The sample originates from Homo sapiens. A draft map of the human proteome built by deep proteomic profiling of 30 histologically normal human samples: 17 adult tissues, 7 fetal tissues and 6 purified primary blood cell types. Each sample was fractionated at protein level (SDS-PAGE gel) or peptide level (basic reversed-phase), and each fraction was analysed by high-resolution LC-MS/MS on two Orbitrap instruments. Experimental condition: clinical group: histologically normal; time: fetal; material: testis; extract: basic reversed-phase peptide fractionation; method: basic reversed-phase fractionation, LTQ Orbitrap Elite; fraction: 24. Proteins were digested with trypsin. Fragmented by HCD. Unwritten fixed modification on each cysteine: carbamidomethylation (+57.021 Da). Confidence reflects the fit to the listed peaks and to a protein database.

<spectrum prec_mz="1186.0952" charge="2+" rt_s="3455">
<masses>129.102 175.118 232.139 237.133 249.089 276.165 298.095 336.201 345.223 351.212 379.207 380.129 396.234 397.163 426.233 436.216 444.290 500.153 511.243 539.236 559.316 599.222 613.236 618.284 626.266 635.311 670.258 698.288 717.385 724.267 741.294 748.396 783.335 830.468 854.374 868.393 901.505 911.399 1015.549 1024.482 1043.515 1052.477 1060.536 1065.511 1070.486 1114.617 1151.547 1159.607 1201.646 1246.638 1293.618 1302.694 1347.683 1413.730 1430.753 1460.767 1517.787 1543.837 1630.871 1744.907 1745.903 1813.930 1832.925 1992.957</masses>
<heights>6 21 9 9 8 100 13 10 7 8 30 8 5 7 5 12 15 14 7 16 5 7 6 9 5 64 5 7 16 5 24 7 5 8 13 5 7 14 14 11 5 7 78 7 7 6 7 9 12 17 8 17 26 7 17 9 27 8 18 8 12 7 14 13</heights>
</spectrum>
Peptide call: [+43.0058]-VVHCSDLGLTSVPTNIPFDTR - 0.99
Mods: carbamylation on the N-terminus
Formula: C102H163N29O34S
Theoretical neutral mass: 2370.1638 Da
Matched intensity: 69%
Protein match: Asporin (ASPN, Q9BXN1)
Position in protein: 85-105
Protein's organism: Homo sapiens
Measured neutral mass: 2370.176 Da
Ion assignments: y1 at 175.118, internal VH at 237.133, y2 at 276.165, internal HC at 298.095, a3 at 351.212, b3 at 379.207, internal VHC at 397.163, internal PTNI at 426.233, internal HCSD at 500.153, a4 at 511.243, b4 at 539.236, y5-NH3 at 618.284, b5 at 626.266, y5 at 635.311, b6 at 741.294, y6 at 748.396, b7 at 854.374, b8 at 911.399, b9 at 1024.482, y9-NH3 at 1043.515, y9 at 1060.536, y19++ at 1065.511, y10 at 1159.607, y11 at 1246.638, b12-H2O at 1293.618, y12 at 1347.683, y13 at 1460.767, y14 at 1517.787, y15 at 1630.871, y16 at 1745.903, y17 at 1832.925, y18 at 1992.957